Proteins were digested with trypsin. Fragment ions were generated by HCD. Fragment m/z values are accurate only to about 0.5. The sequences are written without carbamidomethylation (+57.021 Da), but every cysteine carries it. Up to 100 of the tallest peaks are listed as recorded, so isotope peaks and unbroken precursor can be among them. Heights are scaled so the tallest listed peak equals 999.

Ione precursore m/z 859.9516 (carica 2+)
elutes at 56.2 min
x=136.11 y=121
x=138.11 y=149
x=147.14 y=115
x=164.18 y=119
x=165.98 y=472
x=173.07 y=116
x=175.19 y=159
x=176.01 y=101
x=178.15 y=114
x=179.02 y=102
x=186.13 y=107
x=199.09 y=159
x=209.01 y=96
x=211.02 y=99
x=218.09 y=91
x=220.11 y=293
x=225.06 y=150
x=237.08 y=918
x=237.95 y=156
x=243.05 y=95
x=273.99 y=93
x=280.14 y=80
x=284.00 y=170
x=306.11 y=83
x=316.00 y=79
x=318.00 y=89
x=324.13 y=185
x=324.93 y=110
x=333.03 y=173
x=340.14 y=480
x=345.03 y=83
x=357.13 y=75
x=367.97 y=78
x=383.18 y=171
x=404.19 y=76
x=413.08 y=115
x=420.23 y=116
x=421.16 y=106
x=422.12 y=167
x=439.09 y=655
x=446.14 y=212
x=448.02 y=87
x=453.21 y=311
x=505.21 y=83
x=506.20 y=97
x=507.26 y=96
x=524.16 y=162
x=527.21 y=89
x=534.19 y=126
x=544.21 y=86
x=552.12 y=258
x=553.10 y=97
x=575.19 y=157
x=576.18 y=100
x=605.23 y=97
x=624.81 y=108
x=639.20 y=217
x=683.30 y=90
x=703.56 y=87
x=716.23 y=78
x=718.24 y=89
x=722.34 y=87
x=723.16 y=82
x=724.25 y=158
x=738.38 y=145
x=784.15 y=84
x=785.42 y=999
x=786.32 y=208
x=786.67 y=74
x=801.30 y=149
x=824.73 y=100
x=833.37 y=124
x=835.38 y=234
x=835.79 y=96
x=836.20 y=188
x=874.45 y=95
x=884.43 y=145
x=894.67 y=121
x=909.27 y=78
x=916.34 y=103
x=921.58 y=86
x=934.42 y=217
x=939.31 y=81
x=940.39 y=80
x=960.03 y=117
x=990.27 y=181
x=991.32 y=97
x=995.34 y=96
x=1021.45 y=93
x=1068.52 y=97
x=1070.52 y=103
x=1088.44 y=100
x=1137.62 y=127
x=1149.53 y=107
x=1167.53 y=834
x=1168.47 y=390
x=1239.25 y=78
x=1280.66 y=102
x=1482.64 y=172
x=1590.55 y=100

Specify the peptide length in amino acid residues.
Residues: 16.

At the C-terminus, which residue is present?
Lysine, i.e. K.

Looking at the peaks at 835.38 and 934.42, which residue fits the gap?
A gap of 99.04 fits valine (V), residue mass 99.07.

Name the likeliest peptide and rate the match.
VHSDLPGEVPLELGEK
Estimated probability: 99%

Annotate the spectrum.
- 785.42: y7
- 237.08: b2
- 1167.53: y11
- 439.09: b4
- 1168.47: y11 isotope
- 552.12: b5
- 835.38: b8
- 934.42: b9
- 446.14: y4
- 786.32: y7 isotope
- 324.13: b3
- 333.03: y3
- 1482.64: y14
- 524.16: a5
- 575.19: y5
- 884.43: y8
- 534.19: b5-H2O
- 147.14: y1
- 1149.53: y11-H2O
- 916.34: b9-H2O
- 1070.52: y10
- 1280.66: y12
- 553.10: b5 isotope
- 209.01: a2
- 306.11: b3-H2O
- 316.00: y3-NH3